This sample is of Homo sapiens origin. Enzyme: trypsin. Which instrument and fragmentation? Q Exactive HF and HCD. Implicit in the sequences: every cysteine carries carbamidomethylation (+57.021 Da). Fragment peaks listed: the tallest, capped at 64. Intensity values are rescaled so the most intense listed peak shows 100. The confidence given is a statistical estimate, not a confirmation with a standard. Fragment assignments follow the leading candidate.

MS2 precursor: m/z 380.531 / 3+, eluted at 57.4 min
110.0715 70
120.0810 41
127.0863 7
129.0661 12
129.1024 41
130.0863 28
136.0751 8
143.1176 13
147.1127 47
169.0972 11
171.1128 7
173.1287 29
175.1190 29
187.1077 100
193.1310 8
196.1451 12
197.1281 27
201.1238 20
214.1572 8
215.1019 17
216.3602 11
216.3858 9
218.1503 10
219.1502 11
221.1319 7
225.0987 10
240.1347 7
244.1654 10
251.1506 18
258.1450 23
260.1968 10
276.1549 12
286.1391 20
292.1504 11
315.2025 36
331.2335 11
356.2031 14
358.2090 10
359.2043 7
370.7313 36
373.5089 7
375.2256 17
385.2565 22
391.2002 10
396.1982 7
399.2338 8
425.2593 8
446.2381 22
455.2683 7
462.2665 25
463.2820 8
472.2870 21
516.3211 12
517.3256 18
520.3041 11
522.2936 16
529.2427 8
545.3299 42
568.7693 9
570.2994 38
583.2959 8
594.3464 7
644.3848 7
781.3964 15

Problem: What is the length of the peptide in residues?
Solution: Residue count: 10.

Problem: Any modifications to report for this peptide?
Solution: None.

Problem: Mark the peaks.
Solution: 147.1127 y1, 276.1549 y2, 375.2256 y3, 522.2936 y4, 258.1450 b2, 129.1024 y1-H2O, 130.0863 y1-NH3, 240.1347 b2-H2O, 529.2427 b5-H2O, 120.0810 immonium F

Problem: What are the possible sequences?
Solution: KEGMTAFVEK
Match confidence: firm
Apparently also in the isolation window: ASLLHSMPTHSSPR [z=4] - 175.1190 y1, 359.2043 y3, 446.2381 y4, 583.2959 y5, 781.3964 y7